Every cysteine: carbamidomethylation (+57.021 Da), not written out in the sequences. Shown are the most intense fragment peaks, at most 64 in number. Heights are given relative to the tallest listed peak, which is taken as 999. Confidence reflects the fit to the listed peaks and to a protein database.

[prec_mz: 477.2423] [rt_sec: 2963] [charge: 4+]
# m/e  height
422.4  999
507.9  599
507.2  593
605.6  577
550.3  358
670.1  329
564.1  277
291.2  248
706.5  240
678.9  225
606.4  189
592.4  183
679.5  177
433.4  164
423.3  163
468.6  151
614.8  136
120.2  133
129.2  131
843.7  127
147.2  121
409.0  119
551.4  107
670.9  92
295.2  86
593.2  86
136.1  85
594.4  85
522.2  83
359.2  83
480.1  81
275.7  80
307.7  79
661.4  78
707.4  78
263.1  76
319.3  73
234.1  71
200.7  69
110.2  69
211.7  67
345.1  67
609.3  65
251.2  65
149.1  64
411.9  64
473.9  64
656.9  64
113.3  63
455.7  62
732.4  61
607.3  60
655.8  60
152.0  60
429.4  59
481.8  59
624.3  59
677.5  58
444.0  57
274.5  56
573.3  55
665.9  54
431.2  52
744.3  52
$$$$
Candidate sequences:
#1 RSDYAIHLGLTEAGMGSK: 0.98
Elemental formula: C81H132N24O27S | Calculated monoisotopic mass: 1904.9414 Da | Precursor mass error: -0.7 ppm | Explained intensity: 59% | Backbone bonds with an ion: 11 of 17 | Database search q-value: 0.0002 | Measured neutral mass: 1904.940 Da | Order not fixed by the main ion series: R1-D3, A5-I6, L8-G9, A13-G14, G16-S17
Assignments: {"147.2": "y1", "291.2": "y3", "422.4": "y4", "550.3": "y6", "275.7": "y6^2", "679.5": "y7", "359.2": "b3", "522.2": "b4", "706.5": "b6", "843.7": "b7", "507.2": "b9^2", "564.1": "b10^2", "614.8": "b11^2", "678.9": "b12^2", "661.4": "y7-18", "605.6": "b11-18^2", "670.1": "b12-18^2", "129.2": "a1 or y1-18", "110.2": "immonium H", "136.1": "immonium Y", "423.3": "y4+i", "551.4": "y6+i", "707.4": "b6+i"}

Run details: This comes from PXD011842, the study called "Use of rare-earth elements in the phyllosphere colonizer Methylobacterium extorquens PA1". Organism of origin: Methylorubrum extorquens PA1. Recorded for this sample: strain: PA1; material: bacterial cells. The digest was prepared with trypsin. Data were collected with HCD fragmentation on Orbitrap Fusion. Fragment tolerance: 0.5 m/z.